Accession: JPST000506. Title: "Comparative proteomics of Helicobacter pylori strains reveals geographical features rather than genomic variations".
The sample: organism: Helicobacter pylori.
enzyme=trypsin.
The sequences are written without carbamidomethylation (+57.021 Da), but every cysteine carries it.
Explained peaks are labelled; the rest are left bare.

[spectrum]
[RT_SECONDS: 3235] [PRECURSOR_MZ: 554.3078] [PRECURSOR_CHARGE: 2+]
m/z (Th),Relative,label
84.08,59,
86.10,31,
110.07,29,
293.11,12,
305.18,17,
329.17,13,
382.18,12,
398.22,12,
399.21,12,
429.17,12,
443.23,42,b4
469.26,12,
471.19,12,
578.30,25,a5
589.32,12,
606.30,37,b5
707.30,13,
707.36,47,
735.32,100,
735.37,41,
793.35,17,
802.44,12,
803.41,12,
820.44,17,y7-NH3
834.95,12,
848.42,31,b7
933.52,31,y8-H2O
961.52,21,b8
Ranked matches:
  RNTAYEILK, probability 90%
Modifications: none
Elemental formula: C49H82N14O15
Matched intensity: 29%
Bonds covered: 4 of 8
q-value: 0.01
Neutral mass: 1106.601 Da
Order not shown by the fragments: R1-A4, E6-I7